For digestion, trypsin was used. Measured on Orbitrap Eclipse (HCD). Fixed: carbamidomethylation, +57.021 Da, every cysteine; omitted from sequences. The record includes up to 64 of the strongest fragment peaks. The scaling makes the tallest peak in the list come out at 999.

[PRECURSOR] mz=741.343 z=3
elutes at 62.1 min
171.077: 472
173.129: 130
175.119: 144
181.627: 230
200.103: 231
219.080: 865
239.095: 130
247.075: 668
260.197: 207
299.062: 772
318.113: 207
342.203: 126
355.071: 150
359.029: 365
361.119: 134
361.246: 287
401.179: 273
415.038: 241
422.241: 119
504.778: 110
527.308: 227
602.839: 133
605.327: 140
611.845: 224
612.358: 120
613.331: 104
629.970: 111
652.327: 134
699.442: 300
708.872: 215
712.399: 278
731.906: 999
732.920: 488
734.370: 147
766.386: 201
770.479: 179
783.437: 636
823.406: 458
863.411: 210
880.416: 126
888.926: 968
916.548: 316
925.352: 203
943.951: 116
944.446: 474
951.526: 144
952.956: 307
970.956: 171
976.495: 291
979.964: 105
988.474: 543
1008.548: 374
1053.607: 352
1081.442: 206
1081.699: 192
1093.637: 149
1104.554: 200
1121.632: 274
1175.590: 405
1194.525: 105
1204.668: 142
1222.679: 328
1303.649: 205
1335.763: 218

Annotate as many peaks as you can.
ion	m/z
y5	605.327
y6 +E	734.370
y7 +E	863.411
y8 +L	976.495
y9 +Q	1104.554
y10 +A	1175.590
y11 +Q	1303.649
y11^2	652.327
y12^2 +L	708.872
y13^2 +D	766.386
y14^2 +N	823.406
y15^2 +M	888.926
y16^2 +Q	952.956
y17^2 +A	988.474
b2 +DM	247.075
b3 +A	318.113
y15-NH3^2	880.416
y16-H2O^2	943.951
y16-NH3^2	944.446
y17-NH3^2	979.964
a2	219.080
int MND	361.119

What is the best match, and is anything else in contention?
DMAQMNDLQAQLEESNKEK 99%
Apparently also in the isolation window: REDLVVAPAGITLK, charge 2, m/z 741.44; its peaks: y2 260.197, y3 361.246, b3 401.179, b5 613.331, y7 699.442, b6 712.399, y8 770.479, b7 783.437, b9 951.526, b10 1008.548, y11 1081.699, b11 1121.632, b12 1222.679, b13 1335.763